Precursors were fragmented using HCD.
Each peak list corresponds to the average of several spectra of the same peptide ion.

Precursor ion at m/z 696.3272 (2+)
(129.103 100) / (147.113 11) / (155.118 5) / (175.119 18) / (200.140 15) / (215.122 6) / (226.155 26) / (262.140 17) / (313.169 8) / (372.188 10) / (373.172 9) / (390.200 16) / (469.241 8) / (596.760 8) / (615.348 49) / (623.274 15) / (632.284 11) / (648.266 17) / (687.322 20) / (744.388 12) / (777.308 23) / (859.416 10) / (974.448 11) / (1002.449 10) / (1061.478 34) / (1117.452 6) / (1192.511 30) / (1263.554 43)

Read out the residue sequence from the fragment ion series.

The neutral mass of the precursor (m/z 696.3272, 2+) is 1390.640 Da.

From the C-terminus, the y series, with water plus one proton (19.018) as its origin:
y1 147.113: +128.095 = K
y2 262.140: +115.027 = D
y3 390.200: +128.060 = Q
y5 615.348: +225.148 = a gap that may be K + P (this step gives no order)
y6 744.388: +129.040 = E
y7 859.416: +115.028 = D
y8 974.448: +115.032 = D
y9 1061.478: +87.030 = S
y10 1192.511: +131.033 = M
y11 1263.554: +71.043 = A
From the end of the y ladder to the whole peptide (MH+): 128.09 = K

The b-ion series, read from the N-terminus, with a start of 1.007 (one proton):
b2 200.140: +199.133 = a gap that may be A + K (this step gives no order)
b ion 648.266: +448.126 = residues not identified by this step
b ion 777.308: +129.042 = E
b ion 1002.449: +225.141 = a gap that may be K + P (this step gives no order)
Subtracting water and the last b ion from MH+: 371.19 = residues not identified by this step

From these steps alone: KAMSDDE[gap 225.141]QDK.

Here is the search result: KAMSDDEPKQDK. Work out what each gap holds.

225.141 = PK (calculated 225.148)
Its calculated mass is 1390.640 Da, and the precursor gives 1390.640.

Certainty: secure, 99%
Fragment assignments: y1-H2O (129.10), y1 (147.11), b2 (200.14), int. PK (226.16), y2 (262.14), b3-H2O (313.17), y3-H2O (372.19), y3-NH3 (373.17), y3 (390.20), int. PKQD (469.24), y10 2+ (596.76), y5 (615.35), b11 2+ (623.27), y11 2+ (632.28), b6 (648.27), prec-H2O 2+ (687.32), y6 (744.39), b7 (777.31), y7 (859.42), y8 (974.45), b9 (1002.45), y9 (1061.48), y10 (1192.51), y11 (1263.55)